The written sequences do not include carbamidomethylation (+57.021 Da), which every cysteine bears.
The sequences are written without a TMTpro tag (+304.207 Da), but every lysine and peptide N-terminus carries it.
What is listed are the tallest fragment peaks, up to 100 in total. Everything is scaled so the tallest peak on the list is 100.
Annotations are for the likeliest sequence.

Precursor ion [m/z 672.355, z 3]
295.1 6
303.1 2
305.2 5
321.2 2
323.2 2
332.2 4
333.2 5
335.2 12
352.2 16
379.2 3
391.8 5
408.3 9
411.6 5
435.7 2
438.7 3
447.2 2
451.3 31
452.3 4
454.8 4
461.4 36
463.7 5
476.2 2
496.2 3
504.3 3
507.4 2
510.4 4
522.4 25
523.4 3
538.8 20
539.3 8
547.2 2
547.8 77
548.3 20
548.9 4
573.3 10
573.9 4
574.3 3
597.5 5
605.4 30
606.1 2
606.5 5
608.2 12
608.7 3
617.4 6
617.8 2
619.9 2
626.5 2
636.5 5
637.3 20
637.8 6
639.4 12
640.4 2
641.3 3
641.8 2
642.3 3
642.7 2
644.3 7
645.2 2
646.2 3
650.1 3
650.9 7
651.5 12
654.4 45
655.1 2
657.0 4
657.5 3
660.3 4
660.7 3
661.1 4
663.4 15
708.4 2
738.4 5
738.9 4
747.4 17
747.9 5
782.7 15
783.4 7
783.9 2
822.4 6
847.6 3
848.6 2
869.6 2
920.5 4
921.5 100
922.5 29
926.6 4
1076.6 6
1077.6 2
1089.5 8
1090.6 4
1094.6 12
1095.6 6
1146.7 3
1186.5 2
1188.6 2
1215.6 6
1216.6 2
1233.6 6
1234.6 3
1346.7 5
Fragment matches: 335.2 -> y3(2+), 451.3 -> y1, 452.3 -> y1 isotope, 461.4 -> b5(2+), 504.3 -> y2-H2O, 522.4 -> y2, 523.4 -> y2 isotope, 538.8 -> y8-H2O(2+), 547.8 -> y8(2+), 597.5 -> y9(2+), 608.2 -> b9-H2O(2+), 617.4 -> b9(2+), 651.5 -> y3-H2O, 654.4 -> y10(2+), 708.4 -> b3, 747.4 -> b11(2+), 782.7 -> b12(2+) or y4, 822.4 -> b4, 869.6 -> y5, 921.5 -> b5, 922.5 -> b5 isotope, 926.6 -> y6, 1089.5 -> b7, 1090.6 -> b7 isotope, 1094.6 -> y8, 1095.6 -> y8 isotope, 1146.7 -> b8, 1215.6 -> b9-H2O, 1233.6 -> b9, 1234.6 -> b9 isotope, 1346.7 -> b10
Best match: CQDNVPAGSIM(ox)AK
Match confidence: firm, 99%
Alternatives: none
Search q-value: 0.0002
Protein: Secreted protein (KY5_7565, A0A291QM91)
Residues: 207-219
Observed mass: 2014.043 Da
Order not shown by the fragments: C1-D3, P6-A7

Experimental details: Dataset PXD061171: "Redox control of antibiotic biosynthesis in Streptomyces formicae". The biological source of the sample is Streptomyces formicae. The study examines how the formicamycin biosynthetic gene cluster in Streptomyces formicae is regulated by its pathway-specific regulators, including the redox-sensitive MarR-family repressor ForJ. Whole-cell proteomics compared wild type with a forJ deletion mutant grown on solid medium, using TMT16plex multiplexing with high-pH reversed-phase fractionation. Experimental condition: material: whole-cell biomass; medium: SFM agar; time: 5 days growth. Proteins were cut into peptides with trypsin. MS instrument: Orbitrap Eclipse | fragmentation: CID. Expect fragment mass errors of up to 0.5 m/z.